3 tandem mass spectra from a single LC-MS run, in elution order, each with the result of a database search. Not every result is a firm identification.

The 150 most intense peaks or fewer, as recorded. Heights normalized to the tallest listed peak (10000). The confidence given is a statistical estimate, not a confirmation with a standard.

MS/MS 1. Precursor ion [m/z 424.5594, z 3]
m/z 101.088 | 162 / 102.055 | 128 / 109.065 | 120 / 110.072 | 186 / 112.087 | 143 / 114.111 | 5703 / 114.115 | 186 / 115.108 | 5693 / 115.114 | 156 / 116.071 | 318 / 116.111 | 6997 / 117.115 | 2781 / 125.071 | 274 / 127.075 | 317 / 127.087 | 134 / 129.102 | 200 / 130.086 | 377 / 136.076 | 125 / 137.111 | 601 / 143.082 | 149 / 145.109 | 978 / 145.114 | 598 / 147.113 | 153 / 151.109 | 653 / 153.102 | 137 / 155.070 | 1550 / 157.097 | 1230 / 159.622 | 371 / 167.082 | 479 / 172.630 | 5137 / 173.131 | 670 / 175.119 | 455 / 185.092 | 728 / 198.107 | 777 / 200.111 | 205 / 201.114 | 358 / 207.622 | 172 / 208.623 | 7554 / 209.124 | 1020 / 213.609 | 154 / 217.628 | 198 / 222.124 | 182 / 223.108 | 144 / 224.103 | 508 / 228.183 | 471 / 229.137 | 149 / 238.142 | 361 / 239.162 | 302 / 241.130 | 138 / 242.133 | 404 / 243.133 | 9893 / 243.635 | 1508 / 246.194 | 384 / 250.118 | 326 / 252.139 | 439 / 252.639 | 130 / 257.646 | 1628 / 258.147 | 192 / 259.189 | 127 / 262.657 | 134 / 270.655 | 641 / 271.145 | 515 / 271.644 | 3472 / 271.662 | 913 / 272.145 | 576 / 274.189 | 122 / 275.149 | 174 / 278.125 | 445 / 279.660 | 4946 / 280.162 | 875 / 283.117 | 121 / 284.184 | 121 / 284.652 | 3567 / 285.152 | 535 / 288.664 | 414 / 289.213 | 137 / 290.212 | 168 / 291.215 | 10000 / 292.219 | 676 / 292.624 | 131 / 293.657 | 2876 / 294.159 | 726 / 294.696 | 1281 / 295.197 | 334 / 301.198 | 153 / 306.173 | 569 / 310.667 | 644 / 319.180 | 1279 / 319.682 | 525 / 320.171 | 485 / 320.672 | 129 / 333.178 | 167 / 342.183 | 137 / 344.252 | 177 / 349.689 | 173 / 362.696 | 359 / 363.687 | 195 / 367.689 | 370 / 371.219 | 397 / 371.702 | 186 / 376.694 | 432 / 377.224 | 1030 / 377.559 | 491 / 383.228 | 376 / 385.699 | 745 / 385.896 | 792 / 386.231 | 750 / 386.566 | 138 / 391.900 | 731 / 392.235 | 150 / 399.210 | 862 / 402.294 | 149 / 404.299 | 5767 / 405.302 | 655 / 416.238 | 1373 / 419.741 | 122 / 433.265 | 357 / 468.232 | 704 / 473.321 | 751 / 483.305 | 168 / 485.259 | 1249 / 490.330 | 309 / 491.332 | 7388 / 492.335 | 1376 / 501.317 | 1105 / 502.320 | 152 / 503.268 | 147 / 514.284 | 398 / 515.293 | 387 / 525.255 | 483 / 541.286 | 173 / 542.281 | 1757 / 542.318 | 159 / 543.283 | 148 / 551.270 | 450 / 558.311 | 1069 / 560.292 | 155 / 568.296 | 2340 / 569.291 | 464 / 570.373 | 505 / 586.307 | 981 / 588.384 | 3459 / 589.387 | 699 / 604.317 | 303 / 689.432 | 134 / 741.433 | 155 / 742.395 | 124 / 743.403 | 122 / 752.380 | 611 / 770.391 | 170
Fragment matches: 112.087 = imm(R-NH3); 114.111 = reporter ion; 114.115 = reporter ion; 115.108 = reporter ion; 115.114 = reporter ion; 116.111 = reporter ion; 117.115 = reporter ion; 145.109 = whole tag; 151.109 = b1++; 157.097 = internal PS-CO; 167.082 = internal PS-H2O; 185.092 = internal PS; 200.111 = b2-NH3++; 208.623 = b2++; 209.124 = b2++ isotope; 243.133 = b3-H2O++; 243.635 = b3-H2O++ isotope; 252.139 = b3++; 252.639 = b3++ isotope; 274.189 = y1-NH3; 291.215 = y1; 292.219 = y1 isotope; 293.657 = b4-H3PO4++; 294.159 = b4-H3PO4++ isotope; 294.696 = y4++; 295.197 = y4++ isotope; 342.183 = b5-H3PO4++; 385.699 = b6-H3PO4++; 391.900 = prec-H3PO4+++; 392.235 = prec-H3PO4+++ isotope; 399.210 = b2-NH3; 404.299 = y2; 405.302 = y2 isotope; 416.238 = b2; 473.321 = y3-H2O; 485.259 = b3-H2O; 491.332 = y3; 492.335 = y3 isotope; 503.268 = b3; 570.373 = y4-H2O; 586.307 = b4-H3PO4; 588.384 = y4; 589.387 = y4 isotope; 770.391 = b6-H3PO4
First choice: [+144.1021]-RDST[+79.9663]PSLK[+144.1021] (more likely than not, 65%) or [+144.1021]-RDS[+79.9663]TPSLK[+144.1021] (less likely, 35%)
The doubt is over which residue is modified.

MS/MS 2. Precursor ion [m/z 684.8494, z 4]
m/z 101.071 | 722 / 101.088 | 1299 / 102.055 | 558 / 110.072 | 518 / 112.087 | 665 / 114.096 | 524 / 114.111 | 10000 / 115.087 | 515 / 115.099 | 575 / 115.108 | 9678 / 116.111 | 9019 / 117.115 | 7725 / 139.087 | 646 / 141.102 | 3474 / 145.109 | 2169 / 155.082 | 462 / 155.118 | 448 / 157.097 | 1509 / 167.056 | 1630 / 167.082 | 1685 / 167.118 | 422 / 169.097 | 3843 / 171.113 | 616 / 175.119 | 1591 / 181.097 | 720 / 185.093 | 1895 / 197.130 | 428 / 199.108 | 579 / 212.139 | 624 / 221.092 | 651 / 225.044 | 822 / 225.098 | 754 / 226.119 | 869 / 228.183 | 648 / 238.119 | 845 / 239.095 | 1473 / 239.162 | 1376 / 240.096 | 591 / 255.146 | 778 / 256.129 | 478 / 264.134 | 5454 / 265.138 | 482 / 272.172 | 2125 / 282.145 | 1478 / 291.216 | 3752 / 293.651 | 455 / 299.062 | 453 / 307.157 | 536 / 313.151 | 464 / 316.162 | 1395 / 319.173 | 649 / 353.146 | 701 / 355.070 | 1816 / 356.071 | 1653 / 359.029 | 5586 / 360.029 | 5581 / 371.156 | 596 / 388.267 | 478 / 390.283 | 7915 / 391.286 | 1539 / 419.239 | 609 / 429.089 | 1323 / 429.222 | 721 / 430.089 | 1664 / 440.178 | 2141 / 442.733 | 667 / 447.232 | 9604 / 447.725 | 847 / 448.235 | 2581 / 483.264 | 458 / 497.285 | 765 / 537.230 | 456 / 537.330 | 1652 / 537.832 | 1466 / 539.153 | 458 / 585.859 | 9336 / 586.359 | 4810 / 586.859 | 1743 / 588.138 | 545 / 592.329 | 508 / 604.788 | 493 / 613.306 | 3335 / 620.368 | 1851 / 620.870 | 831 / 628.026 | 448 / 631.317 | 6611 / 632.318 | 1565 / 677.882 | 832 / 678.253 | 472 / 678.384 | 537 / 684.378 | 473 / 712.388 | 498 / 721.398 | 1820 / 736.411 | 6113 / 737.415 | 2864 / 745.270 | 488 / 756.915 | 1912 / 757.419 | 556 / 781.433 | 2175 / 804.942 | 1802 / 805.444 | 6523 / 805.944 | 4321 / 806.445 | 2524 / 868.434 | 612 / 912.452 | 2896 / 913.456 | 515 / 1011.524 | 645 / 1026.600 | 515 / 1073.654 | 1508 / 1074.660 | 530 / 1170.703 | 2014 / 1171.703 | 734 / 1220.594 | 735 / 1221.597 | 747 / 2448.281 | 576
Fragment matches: 101.071 = imm(Q); 114.111 = reporter ion; 115.108 = reporter ion; 116.111 = reporter ion; 117.115 = reporter ion; 141.102 = internal PA-CO; 145.109 = whole tag; 157.097 = internal PS-CO; 167.082 = internal PS-H2O; 169.097 = internal PA; 171.113 = internal PT-CO; 181.097 = internal PT-H2O; 185.093 = internal PS; 197.130 = internal VP; 199.108 = internal PT; 226.119 = internal QP; 238.119 = internal PAS-H2O; 256.129 = internal PAS; 264.134 = internal PSP-H2O; 265.138 = internal PSP-H2O isotope; 282.145 = internal PSP; 291.216 = y1; 313.151 = internal SQP; 319.173 = b2; 371.156 = internal PASD; 390.283 = y2; 391.286 = y2 isotope; 419.239 = a3; 429.222 = b3-H2O; 447.232 = b3; 448.235 = b3 isotope; 537.330 = y7++; 537.832 = y7++ isotope; 585.859 = y8++; 586.359 = y8++ isotope; 586.859 = y8++ 2nd isotope; 613.306 = b5-H2O; 620.368 = y9-H3PO4++; 620.870 = y9-H3PO4++ isotope; 631.317 = b5; 632.318 = b5 isotope; 677.882 = y10-H3PO4++; 678.384 = y10-H3PO4++ isotope; 684.378 = internal PAK[+144.1021]QD; 721.398 = y11-H3PO4++; 756.915 = y12-H3PO4++; 757.419 = y12-H3PO4++ isotope; 781.433 = internal PPAK[+144.1021]QD; 805.444 = y13-H3PO4++; 805.944 = y13-H3PO4++ isotope; 806.445 = y13-H3PO4++ 2nd isotope; 912.452 = b8-H2O; 913.456 = b8-H2O isotope; 1011.524 = b9-H2O; 1073.654 = y7; 1074.660 = y7 isotope; 1170.703 = y8; 1171.703 = y8 isotope
First choice: [+144.1021]-SSQPSPTTVPASDS[+79.9663]PPAK[+144.1021]QDVK[+144.1021] (almost certain, 99%)

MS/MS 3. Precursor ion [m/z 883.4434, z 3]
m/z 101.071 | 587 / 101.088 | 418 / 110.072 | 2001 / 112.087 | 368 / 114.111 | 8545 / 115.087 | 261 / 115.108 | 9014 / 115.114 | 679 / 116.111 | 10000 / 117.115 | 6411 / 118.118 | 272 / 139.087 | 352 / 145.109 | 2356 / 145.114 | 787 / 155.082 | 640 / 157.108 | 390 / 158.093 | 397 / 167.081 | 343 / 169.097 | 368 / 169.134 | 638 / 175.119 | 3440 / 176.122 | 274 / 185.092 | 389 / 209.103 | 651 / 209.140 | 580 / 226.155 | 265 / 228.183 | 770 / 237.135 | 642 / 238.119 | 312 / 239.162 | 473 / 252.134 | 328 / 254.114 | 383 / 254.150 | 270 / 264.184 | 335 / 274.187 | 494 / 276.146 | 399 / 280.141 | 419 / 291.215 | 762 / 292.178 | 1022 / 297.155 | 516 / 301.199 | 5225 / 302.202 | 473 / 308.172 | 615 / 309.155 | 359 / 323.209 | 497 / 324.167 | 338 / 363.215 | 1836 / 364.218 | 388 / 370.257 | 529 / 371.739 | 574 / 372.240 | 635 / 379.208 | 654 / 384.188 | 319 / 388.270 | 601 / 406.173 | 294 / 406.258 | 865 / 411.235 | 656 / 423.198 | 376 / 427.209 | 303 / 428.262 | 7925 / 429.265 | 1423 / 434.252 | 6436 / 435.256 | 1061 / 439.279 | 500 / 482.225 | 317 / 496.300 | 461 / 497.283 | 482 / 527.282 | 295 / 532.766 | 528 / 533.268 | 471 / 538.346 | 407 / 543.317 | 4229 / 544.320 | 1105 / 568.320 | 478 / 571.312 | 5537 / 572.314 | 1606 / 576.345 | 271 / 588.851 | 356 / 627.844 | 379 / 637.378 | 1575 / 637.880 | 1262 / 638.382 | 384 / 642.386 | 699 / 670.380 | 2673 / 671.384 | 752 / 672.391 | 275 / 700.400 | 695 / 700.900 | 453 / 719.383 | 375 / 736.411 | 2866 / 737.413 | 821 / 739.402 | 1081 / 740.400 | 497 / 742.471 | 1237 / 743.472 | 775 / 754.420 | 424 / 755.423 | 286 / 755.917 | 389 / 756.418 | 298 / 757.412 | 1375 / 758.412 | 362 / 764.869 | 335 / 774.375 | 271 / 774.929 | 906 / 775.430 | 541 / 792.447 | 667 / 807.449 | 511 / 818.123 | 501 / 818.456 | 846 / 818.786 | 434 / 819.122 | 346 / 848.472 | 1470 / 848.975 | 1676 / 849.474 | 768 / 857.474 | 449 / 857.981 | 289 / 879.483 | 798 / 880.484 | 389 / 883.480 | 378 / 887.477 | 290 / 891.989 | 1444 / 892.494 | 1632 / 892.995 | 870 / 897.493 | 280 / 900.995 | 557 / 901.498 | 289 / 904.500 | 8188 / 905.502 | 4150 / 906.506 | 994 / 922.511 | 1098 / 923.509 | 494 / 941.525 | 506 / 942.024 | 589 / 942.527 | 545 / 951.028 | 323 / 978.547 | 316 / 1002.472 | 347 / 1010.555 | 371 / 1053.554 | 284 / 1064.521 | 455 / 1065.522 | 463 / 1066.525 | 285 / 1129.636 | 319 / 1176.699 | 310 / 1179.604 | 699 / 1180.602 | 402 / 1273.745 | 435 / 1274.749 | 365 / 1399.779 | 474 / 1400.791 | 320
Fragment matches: 101.071 = imm(Q); 110.072 = imm(H); 112.087 = imm(R-NH3); 114.111 = reporter ion; 115.108 = reporter ion; 115.114 = reporter ion; 116.111 = reporter ion; 117.115 = reporter ion; 118.118 = reporter ion isotope; 145.109 = whole tag; 155.082 = internal PG; 157.108 = y1-H2O; 158.093 = y1-NH3; 167.081 = internal SP-H2O; 169.097 = internal PA; 175.119 = y1; 176.122 = y1 isotope; 185.092 = internal SP; 209.103 = internal AH; 209.140 = internal HV-CO; 237.135 = internal HV; 254.150 = internal PGV; 264.184 = a1; 274.187 = y2; 280.141 = internal AAH; 292.178 = b1; 297.155 = internal PAQ; 308.172 = internal AHV; 324.167 = internal HVS; 363.215 = b2; 364.218 = b2 isotope; 370.257 = internal PK[+144.1021]; 379.208 = b6++; 384.188 = internal SPAQ; 406.258 = a3; 411.235 = y4-NH3; 428.262 = y4; 429.265 = y4 isotope; 434.252 = b3; 435.256 = b3 isotope; 497.283 = y5-H3PO4; 527.282 = b9++; 538.346 = internal PK[+144.1021]PA; 543.317 = a4; 544.320 = a4 isotope; 568.320 = y6-H3PO4; 571.312 = b4; 572.314 = b4 isotope; 588.851 = y11-H3PO4++; 637.378 = y12-H3PO4++; 637.880 = y12-H3PO4++ isotope; 638.382 = y12-H3PO4++ 2nd isotope; 642.386 = a5; 670.380 = b5; 671.384 = b5 isotope; 672.391 = b5 2nd isotope; 736.411 = y8-H3PO4; 737.413 = y8-H3PO4 isotope; 739.402 = b6-H2O; 740.400 = b6-H2O isotope; 757.412 = b6; 758.412 = b6 isotope; 774.929 = b13-H3PO4++; 775.430 = b13-H3PO4++ isotope; 807.449 = y9-H3PO4; 904.500 = y10-H3PO4; 905.502 = y10-H3PO4 isotope; 906.506 = y10-H3PO4 2nd isotope; 978.547 = b18-H3PO4++; 1002.472 = y10; 1053.554 = b9; 1176.699 = y11-H3PO4; 1179.604 = b11-H3PO4; 1180.602 = b11-H3PO4 isotope; 1273.745 = y12-H3PO4; 1274.749 = y12-H3PO4 isotope
First choice: [+144.1021]-FAAHVSPAQGS[+79.9663]PK[+144.1021]PAPAAS[+79.9663]PGVR (almost certain, 99%)

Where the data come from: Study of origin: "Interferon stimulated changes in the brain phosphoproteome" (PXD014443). Organism of origin: Mus musculus. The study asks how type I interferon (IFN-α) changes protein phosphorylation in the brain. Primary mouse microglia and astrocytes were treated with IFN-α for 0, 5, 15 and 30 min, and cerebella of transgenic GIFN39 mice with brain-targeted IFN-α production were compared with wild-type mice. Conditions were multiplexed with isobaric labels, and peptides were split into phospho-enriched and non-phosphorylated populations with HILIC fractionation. Sample details: material: primary astrocytes; extract: singly phosphorylated peptides; fraction: 2. The protease here was trypsin. Tandem mass spectra were obtained on Q Exactive.